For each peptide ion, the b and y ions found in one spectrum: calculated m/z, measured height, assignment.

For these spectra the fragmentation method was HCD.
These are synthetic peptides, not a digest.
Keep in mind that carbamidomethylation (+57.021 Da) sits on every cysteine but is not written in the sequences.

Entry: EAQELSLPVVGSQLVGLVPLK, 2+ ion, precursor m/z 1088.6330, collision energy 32
- 1719.078 | 0.02 = y17
- 1605.994 | 0.09 = y16
- 1518.962 | 0.06 = y15
- 1405.878 | 0.62 = y14
- 1308.825 | 0.02 = y13
- 1209.757 | 0.08 = y12
- 1110.688 | 0.16 = y11
- 1053.667 | 0.03 = y10
- 966.635 | 0.02 = y9
- 838.576 | 0.03 = y8
- 771.388 | 0.04 = b7
- 725.492 | 0.09 = y7
- 703.443 | 0.02 = y14++
- 658.304 | 0.13 = b6
- 626.424 | 0.29 = y6
- 571.272 | 0.16 = b5
- 569.402 | 0.02 = y5
- 458.188 | 0.33 = b4
- 456.318 | 0.24 = y4
- 357.250 | 1.00 = y3
- 329.146 | 0.58 = b3
- 260.197 | 0.08 = y2
- 201.087 | 0.07 = b2
- 147.113 | 0.14 = y1

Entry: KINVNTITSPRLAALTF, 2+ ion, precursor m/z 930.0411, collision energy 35
- 1617.896 | 0.14 = y15
- 1503.853 | 0.16 = y14
- 1404.785 | 0.67 = y13
- 1290.742 | 0.45 = y12
- 1189.694 | 0.45 = y11
- 1076.610 | 1.00 = y10
- 975.562 | 0.47 = y9
- 971.552 | 0.04 = b9
- 888.530 | 0.49 = y8
- 884.520 | 0.12 = b8
- 847.502 | 0.10 = b16++
- 796.978 | 0.16 = b15++
- 783.472 | 0.20 = b7
- 740.436 | 0.18 = b14++
- 704.917 | 0.08 = b13++
- 670.388 | 0.12 = b6
- 612.857 | 0.06 = b11++
- 569.341 | 0.10 = b5
- 455.298 | 0.47 = b4
- 356.229 | 0.39 = b3
- 267.134 | 0.35 = y2
- 242.186 | 0.20 = b2
- 166.086 | 0.22 = y1

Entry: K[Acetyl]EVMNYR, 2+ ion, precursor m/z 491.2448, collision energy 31
- 811.377 | 0.50 = y6
- 682.334 | 1.00 = y5
- 583.266 | 0.42 = y4
- 452.225 | 0.12 = y3
- 399.224 | 0.12 = b3
- 338.182 | 0.06 = y2
- 300.155 | 0.27 = b2
- 175.119 | 0.08 = y1

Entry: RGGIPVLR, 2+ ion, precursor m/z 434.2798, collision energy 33
- 711.451 | 0.38 = y7
- 693.441 | 0.21 = b7
- 654.430 | 0.07 = y6
- 597.408 | 0.02 = y5
- 580.357 | 0.47 = b6
- 484.324 | 0.26 = y4
- 387.271 | 0.03 = y3
- 384.235 | 0.33 = b4
- 288.203 | 0.04 = y2
- 271.151 | 0.02 = b3
- 241.148 | 0.08 = b5++
- 175.119 | 1.00 = y1

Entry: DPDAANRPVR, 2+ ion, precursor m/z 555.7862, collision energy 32
- 936.453 | 0.01 = b9
- 498.273 | 1.00 = y9++
- 449.746 | 0.03 = y8++
- 392.233 | 0.22 = y7++
- 371.240 | 0.02 = y3
- 328.114 | 0.01 = b3
- 175.119 | 0.03 = y1

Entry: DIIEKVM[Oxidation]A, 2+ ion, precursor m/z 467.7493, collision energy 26
- 706.380 | 1.00 = y6
- 698.408 | 0.02 = b6
- 593.296 | 0.41 = y5
- 464.254 | 0.13 = y4
- 353.694 | 0.18 = y6++
- 342.202 | 0.03 = b3
- 336.159 | 0.05 = y3
- 237.090 | 0.03 = y2
- 229.118 | 0.37 = b2

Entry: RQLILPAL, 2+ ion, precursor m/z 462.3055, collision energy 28
- 792.509 | 0.27 = b7
- 721.472 | 0.64 = b6
- 511.335 | 1.00 = b4
- 413.276 | 0.17 = y4
- 398.251 | 0.06 = b3
- 396.758 | 0.02 = b7++
- 361.240 | 0.05 = b6++
- 256.171 | 0.03 = b4++
- 203.139 | 0.33 = y2
- 132.102 | 0.24 = y1

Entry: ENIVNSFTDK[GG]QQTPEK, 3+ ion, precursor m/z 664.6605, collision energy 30
- 1335.654 | 0.10 = y10
- 1188.585 | 0.34 = y9
- 1087.538 | 0.24 = y8
- 972.511 | 0.18 = y7
- 874.944 | 0.07 = y14++
- 818.402 | 0.37 = y13++
- 810.387 | 0.10 = b13++
- 768.868 | 0.37 = y12++
- 759.863 | 0.12 = b12++
- 730.373 | 0.33 = y6
- 711.847 | 0.28 = y11++
- 668.331 | 0.24 = y10++
- 602.314 | 0.19 = y5
- 594.796 | 0.22 = y9++
- 544.273 | 0.11 = y8++
- 486.759 | 0.10 = y7++
- 474.256 | 0.31 = y4
- 456.245 | 0.05 = b4
- 373.208 | 1.00 = y3
- 357.177 | 0.22 = b3
- 276.155 | 0.08 = y2
- 244.093 | 0.63 = b2
- 147.113 | 0.22 = y1

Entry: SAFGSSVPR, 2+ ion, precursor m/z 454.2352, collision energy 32
- 820.431 | 0.01 = y8
- 749.394 | 0.49 = y7
- 602.326 | 1.00 = y6
- 545.304 | 0.34 = y5
- 458.272 | 0.16 = y4
- 375.201 | 0.03 = y7++
- 371.240 | 0.05 = y3
- 306.145 | 0.02 = b3
- 272.172 | 0.14 = y2
- 175.119 | 0.04 = y1
- 159.076 | 0.17 = b2

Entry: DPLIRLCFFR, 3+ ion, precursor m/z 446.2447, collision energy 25
- 742.370 | 0.02 = y5
- 629.286 | 0.02 = y4
- 611.350 | 0.10 = y9++
- 562.823 | 1.00 = y8++
- 506.281 | 0.88 = y7++
- 469.256 | 0.04 = y3
- 449.739 | 0.19 = y6++
- 326.171 | 0.06 = b3
- 322.187 | 0.01 = y2
- 213.087 | 0.10 = b2
- 175.119 | 0.01 = y1

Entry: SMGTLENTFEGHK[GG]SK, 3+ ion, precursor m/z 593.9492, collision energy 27
- 1290.607 | 0.03 = y10
- 1161.565 | 0.08 = y9
- 1047.522 | 0.04 = y8
- 946.474 | 0.08 = y7
- 846.904 | 0.02 = y14++
- 799.406 | 0.08 = y6
- 781.384 | 1.00 = y13++
- 752.873 | 0.13 = y12++
- 702.349 | 0.20 = y11++
- 670.363 | 0.09 = y5
- 645.807 | 0.16 = y10++
- 613.342 | 0.03 = y4
- 581.286 | 0.09 = y9++
- 524.265 | 0.02 = y8++
- 476.283 | 0.04 = y3
- 377.149 | 0.02 = b4
- 276.101 | 0.05 = b3
- 234.145 | 0.03 = y2
- 219.080 | 0.13 = b2
- 147.113 | 0.03 = y1

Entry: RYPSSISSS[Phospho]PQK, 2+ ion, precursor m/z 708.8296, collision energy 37
- 878.437 | 0.09 = b8
- 791.405 | 1.00 = b7
- 704.373 | 0.50 = b6
- 591.289 | 0.26 = b5
- 396.206 | 0.07 = b7++
- 372.224 | 0.44 = y3
- 320.172 | 0.20 = b2
- 147.113 | 0.28 = y1